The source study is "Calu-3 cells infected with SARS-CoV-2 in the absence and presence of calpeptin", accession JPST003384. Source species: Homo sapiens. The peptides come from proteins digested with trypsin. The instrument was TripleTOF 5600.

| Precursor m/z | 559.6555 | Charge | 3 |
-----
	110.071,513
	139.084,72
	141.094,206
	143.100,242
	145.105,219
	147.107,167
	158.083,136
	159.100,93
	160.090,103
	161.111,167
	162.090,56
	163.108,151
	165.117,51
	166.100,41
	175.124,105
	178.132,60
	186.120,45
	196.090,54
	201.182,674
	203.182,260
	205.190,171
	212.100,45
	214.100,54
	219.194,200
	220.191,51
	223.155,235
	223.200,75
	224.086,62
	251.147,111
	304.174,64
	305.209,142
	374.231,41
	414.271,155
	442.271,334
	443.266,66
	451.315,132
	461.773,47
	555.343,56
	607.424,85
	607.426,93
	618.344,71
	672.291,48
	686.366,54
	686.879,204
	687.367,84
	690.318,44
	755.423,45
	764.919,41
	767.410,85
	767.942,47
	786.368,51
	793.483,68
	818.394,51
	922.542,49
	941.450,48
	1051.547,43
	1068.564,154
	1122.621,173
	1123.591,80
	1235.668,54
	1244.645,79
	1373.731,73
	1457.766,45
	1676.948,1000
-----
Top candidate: [iTRAQ8plex]-HIAEEADRK[iTRAQ8plex], 99%
Theoretical neutral mass: 1675.9467 Da | Bonds covered: 6 of 8 | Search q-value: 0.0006 | Order not fixed by the main ion series: A3-E4, A6-D7
Annotation:
* 451.32 = y1
* 607.42 = y2
* 793.48 = y4
* 922.54 = y5
* 461.77 = y5²⁺
* 1122.62 = y7
* 1235.67 = y8
* 618.34 = y8²⁺
* 442.27 = b1
* 755.42 = b4
* 414.27 = a1
* 1676.95 = precursor
* 110.07 = immonium H